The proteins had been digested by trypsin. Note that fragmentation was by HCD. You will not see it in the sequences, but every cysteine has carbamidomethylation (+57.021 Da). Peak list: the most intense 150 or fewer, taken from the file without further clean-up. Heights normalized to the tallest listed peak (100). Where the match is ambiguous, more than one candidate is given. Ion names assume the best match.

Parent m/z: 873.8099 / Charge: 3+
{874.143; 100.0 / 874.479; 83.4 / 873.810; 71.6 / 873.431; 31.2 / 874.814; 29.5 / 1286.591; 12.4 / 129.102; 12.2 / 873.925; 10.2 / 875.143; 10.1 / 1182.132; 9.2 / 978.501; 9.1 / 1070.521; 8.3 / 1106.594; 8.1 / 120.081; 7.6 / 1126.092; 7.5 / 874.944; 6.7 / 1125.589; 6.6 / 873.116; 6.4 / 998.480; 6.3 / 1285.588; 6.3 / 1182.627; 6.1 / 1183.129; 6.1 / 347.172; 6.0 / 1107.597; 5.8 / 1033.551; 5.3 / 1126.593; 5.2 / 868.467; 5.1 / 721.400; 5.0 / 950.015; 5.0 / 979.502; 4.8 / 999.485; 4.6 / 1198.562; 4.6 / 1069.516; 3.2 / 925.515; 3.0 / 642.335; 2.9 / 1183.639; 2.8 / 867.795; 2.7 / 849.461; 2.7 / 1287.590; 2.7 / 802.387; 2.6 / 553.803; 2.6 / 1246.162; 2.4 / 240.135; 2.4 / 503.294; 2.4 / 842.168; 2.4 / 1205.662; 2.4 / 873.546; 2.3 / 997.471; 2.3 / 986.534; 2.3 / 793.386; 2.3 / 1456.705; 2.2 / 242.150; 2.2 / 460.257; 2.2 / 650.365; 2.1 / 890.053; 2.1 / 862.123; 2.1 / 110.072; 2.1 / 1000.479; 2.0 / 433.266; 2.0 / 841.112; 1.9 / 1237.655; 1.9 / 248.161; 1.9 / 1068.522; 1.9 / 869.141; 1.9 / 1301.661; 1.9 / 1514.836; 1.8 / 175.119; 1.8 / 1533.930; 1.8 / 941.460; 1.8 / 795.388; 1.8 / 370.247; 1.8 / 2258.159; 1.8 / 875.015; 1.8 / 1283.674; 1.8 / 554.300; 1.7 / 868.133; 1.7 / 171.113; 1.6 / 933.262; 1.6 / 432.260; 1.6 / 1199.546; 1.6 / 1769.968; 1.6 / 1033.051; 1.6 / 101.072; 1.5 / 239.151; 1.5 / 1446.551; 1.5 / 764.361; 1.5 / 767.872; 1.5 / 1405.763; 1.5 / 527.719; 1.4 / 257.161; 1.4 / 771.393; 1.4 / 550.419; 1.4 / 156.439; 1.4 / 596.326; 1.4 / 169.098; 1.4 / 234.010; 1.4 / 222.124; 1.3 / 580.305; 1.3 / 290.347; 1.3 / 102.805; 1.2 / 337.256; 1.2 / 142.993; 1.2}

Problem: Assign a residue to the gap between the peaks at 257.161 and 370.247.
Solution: Difference 113.086, in line with leucine or isoleucine (L/I) (residue mass 113.084).

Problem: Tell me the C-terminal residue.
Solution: It is arginine (R).

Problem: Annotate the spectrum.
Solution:
874.14,precursor^3 isotope
874.48,precursor^3 2nd isotope
873.81,precursor^3
874.81,precursor^3 3rd isotope
1182.13,y23^2
978.50,y9
1106.59,y10
120.08,imm F
1126.09,y22^2 isotope
1125.59,y22^2
1182.63,y23^2 isotope
1183.13,y23^2 2nd isotope
1107.60,y10 isotope
1126.59,y22^2 2nd isotope
721.40,y7
950.02,b18^2
979.50,y9 isotope
642.34,b13-H2O^2
1183.64,y23^2 3rd isotope
849.46,y8
553.80,y10^2
1246.16,y24^2
240.14,b2-NH3
503.29,y5
1205.66,y11
650.37,y6
1237.66,y24-NH3^2
1301.66,b13
175.12,y1
370.25,b3
554.30,y10^2 isotope
1033.05,y20^2
101.07,imm Q
239.15,b2-H2O
257.16,b2
771.39,b7

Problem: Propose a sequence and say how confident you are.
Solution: KQLGQSEGSVSLSLVKEQAFGGLTR
Match confidence: high
Probably mixed in: AAFGLSEAGFNTACVTK [z=2] - y2 248.16, b4 347.17, b5 460.26, y7 793.39, y9 997.47, y10 1068.52